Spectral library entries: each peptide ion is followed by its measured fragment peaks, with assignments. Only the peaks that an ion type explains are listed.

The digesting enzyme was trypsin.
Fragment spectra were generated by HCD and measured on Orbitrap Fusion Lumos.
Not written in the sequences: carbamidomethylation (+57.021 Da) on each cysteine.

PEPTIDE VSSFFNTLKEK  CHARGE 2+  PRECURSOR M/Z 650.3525
120.081	104	imm(F)
129.103	264	y1-H2O
130.085	58	y1-NH3
147.114	148	y1
159.114	236	a2
169.097	58	b2-H2O
187.109	247	b2
207.113	146	internal-SF-CO
235.108	50	internal-SF
256.130	271	b3-H2O
258.144	92	y2-H2O
274.141	36	b3
276.156	132	y2
304.129	76	internal-SSF-H2O
322.139	39	internal-SSF
393.212	77	a4
403.198	47	b4-H2O
404.252	181	y3
421.206	40	b4
440.252	78	y7++
513.787	209	y8++
517.337	91	y4
548.297	205	y9-H2O++
557.302	583	y9++
591.814	77	y10-H2O++
600.819	999	y10++
618.385	167	y5
641.353	197	p-H2O++
641.845	178	p-NH3++
715.398	51	y6-NH3
732.427	438	y6
862.477	89	y7-NH3
879.499	726	y7
1026.568	367	y8
1113.597	734	y9
1135.588	39	b10-H2O
1183.615	58	y10-NH3
1200.630	404	y10
ID confidence: very strong, 99%

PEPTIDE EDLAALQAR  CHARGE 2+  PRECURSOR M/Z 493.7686
115.087	181	internal-AA-CO
143.081	110	internal-AA
157.133	97	internal-LA-CO
175.119	105	y1
185.129	81	internal-LA
200.103	135	internal-QA
217.082	71	a2
227.067	147	b2-H2O
245.078	310	b2
246.157	61	y2
256.164	57	internal-LAA
340.152	288	b3-H2O
357.187	39	y3-NH3
358.162	116	b3
374.215	220	y3
384.224	76	internal-AALQ
411.191	232	b4-H2O
482.225	99	b5-H2O
487.301	594	y4
558.338	999	y5
629.375	783	y6
742.461	247	y7
857.482	71	y8
ID confidence: very strong, 99%